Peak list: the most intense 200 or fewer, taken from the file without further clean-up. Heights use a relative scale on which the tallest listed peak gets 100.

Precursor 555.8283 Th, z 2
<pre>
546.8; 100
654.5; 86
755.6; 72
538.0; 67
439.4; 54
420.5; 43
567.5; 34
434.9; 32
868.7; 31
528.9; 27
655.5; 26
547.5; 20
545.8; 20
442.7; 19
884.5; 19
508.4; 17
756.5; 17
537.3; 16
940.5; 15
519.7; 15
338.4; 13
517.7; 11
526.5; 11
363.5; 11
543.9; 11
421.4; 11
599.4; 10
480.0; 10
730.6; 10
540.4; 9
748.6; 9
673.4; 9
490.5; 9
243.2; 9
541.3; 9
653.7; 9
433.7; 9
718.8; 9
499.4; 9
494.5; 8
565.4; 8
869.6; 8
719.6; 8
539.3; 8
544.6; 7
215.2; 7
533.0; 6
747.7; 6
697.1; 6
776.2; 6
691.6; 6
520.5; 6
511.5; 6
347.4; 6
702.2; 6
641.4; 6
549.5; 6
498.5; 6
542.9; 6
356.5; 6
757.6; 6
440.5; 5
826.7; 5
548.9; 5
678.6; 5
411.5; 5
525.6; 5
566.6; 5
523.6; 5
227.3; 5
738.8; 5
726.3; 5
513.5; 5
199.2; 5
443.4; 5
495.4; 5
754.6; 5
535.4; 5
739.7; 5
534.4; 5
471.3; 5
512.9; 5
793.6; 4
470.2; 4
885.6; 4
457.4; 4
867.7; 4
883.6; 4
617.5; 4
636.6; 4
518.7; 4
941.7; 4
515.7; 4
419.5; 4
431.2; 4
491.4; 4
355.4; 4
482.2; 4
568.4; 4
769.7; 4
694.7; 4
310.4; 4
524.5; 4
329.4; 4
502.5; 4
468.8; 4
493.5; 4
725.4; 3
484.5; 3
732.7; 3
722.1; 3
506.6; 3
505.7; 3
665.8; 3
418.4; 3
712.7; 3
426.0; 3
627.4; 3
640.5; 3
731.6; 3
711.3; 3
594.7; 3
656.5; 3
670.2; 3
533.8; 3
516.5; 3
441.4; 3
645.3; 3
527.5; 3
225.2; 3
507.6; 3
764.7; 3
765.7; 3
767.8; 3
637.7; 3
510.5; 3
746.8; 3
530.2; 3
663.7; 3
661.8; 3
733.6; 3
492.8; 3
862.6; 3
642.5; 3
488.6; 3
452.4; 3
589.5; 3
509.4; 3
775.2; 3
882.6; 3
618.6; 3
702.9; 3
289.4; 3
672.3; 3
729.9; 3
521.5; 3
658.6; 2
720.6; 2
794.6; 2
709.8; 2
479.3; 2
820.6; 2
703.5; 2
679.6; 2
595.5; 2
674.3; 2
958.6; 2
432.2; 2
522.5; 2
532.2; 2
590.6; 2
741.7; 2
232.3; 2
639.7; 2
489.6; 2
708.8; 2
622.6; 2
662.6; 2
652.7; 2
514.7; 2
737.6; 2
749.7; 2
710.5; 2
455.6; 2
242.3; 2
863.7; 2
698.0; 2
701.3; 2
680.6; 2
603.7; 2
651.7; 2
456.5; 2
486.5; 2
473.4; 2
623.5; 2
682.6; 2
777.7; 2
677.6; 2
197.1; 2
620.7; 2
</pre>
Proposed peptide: ELLTSFGPLK(+6)
Match probability: 99%
Mods: a heavy SILAC label on K10
Share of listed intensity explained: 40%
Backbone bonds with an ion: 7 of 9
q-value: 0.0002
From protein: Splicing factor U2AF 65 kDa subunit (U2AF2, P26368)
Protein positions: 277-286
Species: Homo sapiens
Stretches of unproven order: E1-L2, P8-L9
Marked peaks:
- b(2), 243.2
- b(3)-H2O, 338.4
- y(3), 363.5
- y(4), 420.5
- y(4)+i, 421.4
- y(8)^2, 434.9
- b(4)-H2O, 439.4
- b(4)-H2O+i, 440.5
- b(4), 457.4
- b(5)-H2O, 526.5
- b(5)-H2O+i, 527.5
- parent-H2O^2, 546.8
- y(5), 567.5
- y(5)+i, 568.4
- y(6), 654.5
- y(6)+i, 655.5
- b(6), 691.6
- b(7)-H2O, 730.6
- b(7)-H2O+i, 731.6
- b(7), 748.6
- b(7)+i, 749.7
- y(7), 755.6
- y(7)+i, 756.5
- y(8), 868.7
- y(8)+i, 869.6
- b(9), 958.6

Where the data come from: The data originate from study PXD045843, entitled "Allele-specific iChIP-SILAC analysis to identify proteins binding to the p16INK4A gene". Species sampled: Homo sapiens. Enzyme: trypsin. The instrument in this experiment was LTQ Orbitrap Velos; ions were fragmented by CID. Fragment tolerance: 0.5 m/z.